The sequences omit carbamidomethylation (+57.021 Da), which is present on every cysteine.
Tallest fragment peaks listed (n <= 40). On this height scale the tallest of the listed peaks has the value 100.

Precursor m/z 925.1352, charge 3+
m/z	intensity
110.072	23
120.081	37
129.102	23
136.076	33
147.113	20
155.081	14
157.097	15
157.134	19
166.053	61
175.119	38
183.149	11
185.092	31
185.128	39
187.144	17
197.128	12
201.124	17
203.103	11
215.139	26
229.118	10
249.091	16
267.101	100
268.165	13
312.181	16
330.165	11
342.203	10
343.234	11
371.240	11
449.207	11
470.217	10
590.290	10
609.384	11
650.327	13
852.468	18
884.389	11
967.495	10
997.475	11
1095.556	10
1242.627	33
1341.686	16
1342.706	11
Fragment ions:
  110.072 H immonium
  120.081 F immonium
  175.119 y1
  187.144 a2
  197.128 b2-H2O
  215.139 b2
  268.165 internal-PGL
  312.181 y2
  330.165 internal-TLD
  342.203 internal-LDL
  609.384 y5
  852.468 y7
  967.495 y8
  1095.556 y9
  1242.627 y10
  1341.686 y11
Ranking:
1) LTLDLM(ox)PGLEM(ox)SVVFQDNEALIHR (probable, 90%)
Elemental formula: C121H197N31O39S2
Calculated mass: 2772.3826 Da
Intensity explained: 37%
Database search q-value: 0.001
Observed mass: 2772.384 Da

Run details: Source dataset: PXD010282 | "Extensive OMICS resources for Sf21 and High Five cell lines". The study covers Spodoptera frugiperda and Trichoplusia ni. Recorded for this sample: strain: Sf21; material: cells; extract: tryptic peptides, high pH reversed-phase prefractionated; method: MaxQuant Andromeda peak list, HCD FTMS. Peptides were generated by digestion with trypsin. Where isotope peaks gave a fragment's charge, it was converted to its singly charged m/z.